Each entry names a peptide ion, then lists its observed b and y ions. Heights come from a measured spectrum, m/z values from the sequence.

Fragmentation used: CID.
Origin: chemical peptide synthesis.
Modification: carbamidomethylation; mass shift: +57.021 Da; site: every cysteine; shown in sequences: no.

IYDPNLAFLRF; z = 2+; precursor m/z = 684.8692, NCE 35
277.15 196 b2
322.19 159 y2
327.19 13 y5++
392.18 438 b3
435.27 172 y3
440.76 12 y7++
489.23 305 b4
489.28 305 y8++
546.80 371 y9++
582.34 364 y4
602.33 352 b10++
603.28 194 b5
628.33 54 y10++
653.38 409 y5
716.36 221 b6
766.46 65 y6
787.40 201 b7
880.50 36 y7
934.47 112 b8
977.56 999 y8
1047.55 104 b9
1092.58 823 y9
1203.65 13 b10
1255.65 55 y10

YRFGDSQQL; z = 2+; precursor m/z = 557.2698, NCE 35
260.16 75 y2
320.15 231 b5++
320.17 231 b2
363.66 16 b6++
388.22 13 y3
427.69 135 b7++
467.24 39 b3
475.25 45 y4
491.72 999 b8++
524.26 31 b4
590.28 6 y5
639.29 132 b5
647.30 10 y6
726.32 56 b6
794.37 208 y7
854.38 265 b7
950.47 4 y8
982.44 57 b8

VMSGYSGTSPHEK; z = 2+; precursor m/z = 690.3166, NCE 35
231.12 58 b2
276.16 79 y2
318.15 40 b3
349.68 28 y6++
375.17 23 b4
378.19 18 y7++
413.21 50 y3
421.70 20 y8++
503.24 41 y9++
510.27 486 y4
531.75 123 y10++
538.23 169 b5
575.26 986 y11++
597.30 332 y5
617.26 90 b12++
625.27 129 b6
640.78 444 y12++
682.29 999 b7
698.35 64 y6
755.37 392 y7
783.33 46 b8
842.40 657 y8
870.37 84 b9
967.42 21 b10
1005.46 173 y9
1062.49 170 y10
1104.48 161 b11
1149.52 539 y11
1233.52 173 b12
1280.56 5 y12

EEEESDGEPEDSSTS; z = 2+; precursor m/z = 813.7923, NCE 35
388.14 17 b3
496.19 52 y5
517.18 17 b4
604.21 26 b5
625.23 3 y6
719.24 49 b6
722.28 999 y7
776.26 25 b7
851.33 15 y8
905.30 960 b8
908.35 34 y9
1023.37 38 y10
1110.41 66 y11
1131.40 37 b10
1239.45 27 y12
1246.42 28 b11
1333.45 15 b12
1420.49 26 b13
1521.53 4 b14

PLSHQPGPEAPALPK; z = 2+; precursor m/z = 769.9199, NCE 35
244.17 56 y2
298.18 6 b3
357.25 16 y3
363.21 2 y7++
428.29 6 y4
435.24 31 b4
440.25 8 y9++
472.24 1 b9++
488.78 1 y10++
525.34 111 y5
552.81 9 y11++
556.28 6 b11++
563.29 429 b5
591.80 51 b12++
596.38 75 y6
621.34 54 y12++
648.34 86 b13++
660.35 19 b6
664.85 103 y13++
696.87 12 b14++
717.37 48 b7
721.39 32 y14++
725.42 20 y7
822.47 42 y8
879.49 40 y9
943.46 74 b9
976.55 999 y10
1014.50 108 b10
1104.60 44 y11
1111.55 7 b11
1182.59 35 b12
1241.66 5 y12
1295.67 244 b13
1328.70 10 y13
1392.73 1 b14

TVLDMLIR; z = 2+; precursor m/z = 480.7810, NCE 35
175.12 43 y1
201.12 261 b2
288.20 86 y2
314.21 46 b3
324.18 4 y5++
380.72 57 y6++
401.29 64 y3
429.23 32 b4
430.26 11 y7++
532.33 51 y4
560.27 27 b5
647.35 169 y5
673.36 45 b6
760.44 999 y6
786.44 40 b7
859.51 4 y7

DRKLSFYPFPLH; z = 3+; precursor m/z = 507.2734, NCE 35
156.08 244 y1
257.14 23 y4++
257.16 23 b4++
269.16 51 y2
272.14 33 b2
300.68 25 b5++
305.67 398 y5++
366.21 349 y3
374.21 54 b6++
387.20 162 y6++
400.23 64 b3
455.74 423 b7++
513.28 152 y4
513.31 152 b4
560.79 121 y9++
577.80 148 b9++
600.35 213 b5
610.33 999 y5
624.84 68 y10++
626.33 76 b10++
682.87 820 b11++
702.89 43 y11++
747.41 82 b6
773.40 61 y6
910.48 195 b7
920.47 10 y7
1007.50 6 y8
1007.53 6 b8
1120.58 22 y9
1154.60 7 b9
1251.65 2 b10

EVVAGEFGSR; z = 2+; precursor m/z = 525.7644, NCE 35
175.12 17 y1
229.12 161 b2
262.15 52 y2
298.15 7 y5++
319.17 256 y3
326.66 2 y6++
328.19 113 b3
362.17 49 y7++
399.22 108 b4
411.71 457 y8++
456.25 23 b5
461.24 6 y9++
466.24 782 y4
585.29 49 b6
595.28 180 y5
652.30 999 y6
723.34 694 y7
732.36 29 b7
789.38 15 b8
822.41 382 y8
876.41 7 b9
921.48 1 y9

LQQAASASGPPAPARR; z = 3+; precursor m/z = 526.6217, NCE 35
166.11 1 y2++
175.12 3 y1
242.15 93 b2
250.16 1 y4++
331.22 2 y2
334.20 1 y6++
370.21 23 b3
382.73 9 y7++
402.26 3 y3
411.24 27 y8++
441.25 29 b4
454.76 28 y9++
490.28 87 y10++
499.31 19 y4
512.28 31 b5
533.79 49 y11++
569.31 88 y12++
599.31 8 b6
604.83 224 y13++
667.40 10 y6
668.86 999 y14++
702.37 6 b15++
732.89 20 y15++
757.38 4 b8
764.45 1 y7
814.41 1 b9
821.47 1 y8
908.51 1 y9
911.46 1 b10
979.54 1 y10
1008.51 1 b11
1079.55 1 b12
1247.64 1 b14

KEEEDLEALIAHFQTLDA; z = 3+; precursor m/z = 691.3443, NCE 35
205.08 34 y2
258.14 1 b2
316.13 1 b5++
318.17 13 y3
387.19 1 b3
416.20 1 y7++
419.21 44 y4
437.20 1 b7++
472.71 7 b8++
508.26 3 y9++
516.23 2 b4
529.26 38 b9++
547.27 9 y5
564.81 1 y10++
585.80 85 b10++
600.32 1 y11++
621.32 23 b11++
631.26 2 b5
664.85 10 y12++
721.39 1 y13++
744.34 3 b6
763.38 37 b13++
827.41 534 b14++
831.40 5 y7
873.38 5 b7
877.93 319 b15++
902.44 13 y8
907.94 1 y16++
934.48 999 b16++
944.42 13 b8
991.99 150 b17++
1015.52 4 y9
1057.50 13 b9
1128.60 2 y10
1170.59 1 b10
1199.64 1 y11
1241.63 2 b11
1525.75 1 b13